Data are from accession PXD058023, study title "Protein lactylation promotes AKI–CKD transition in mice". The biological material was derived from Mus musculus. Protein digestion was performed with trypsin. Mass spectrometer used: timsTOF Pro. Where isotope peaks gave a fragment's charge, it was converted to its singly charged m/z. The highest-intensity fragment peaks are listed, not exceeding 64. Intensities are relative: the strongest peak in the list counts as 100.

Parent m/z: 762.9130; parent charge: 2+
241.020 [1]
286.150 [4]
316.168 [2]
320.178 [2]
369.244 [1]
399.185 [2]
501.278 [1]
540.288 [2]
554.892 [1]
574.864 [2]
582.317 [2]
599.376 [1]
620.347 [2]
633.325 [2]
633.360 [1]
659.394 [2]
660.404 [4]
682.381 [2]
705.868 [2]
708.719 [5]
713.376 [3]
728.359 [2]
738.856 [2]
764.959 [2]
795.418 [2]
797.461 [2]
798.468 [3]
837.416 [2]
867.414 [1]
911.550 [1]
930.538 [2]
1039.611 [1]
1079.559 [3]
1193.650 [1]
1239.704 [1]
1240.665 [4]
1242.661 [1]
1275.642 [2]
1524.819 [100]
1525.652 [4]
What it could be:
#1 VWAEELHK(+86.04)IWK: 20%
#2 VWAEELHKIWK(+86.04): 15%
#3 another sequence or form: 65%
Annotation (best match):
  660.404 y4
  797.461 y5
  1039.611 y7
  620.347 y9^2+
  713.376 y10^2+
  286.150 b2
  728.359 b6
  1079.559 b8
  540.288 b8^2+
  316.168 y2-NH3
  1524.819 p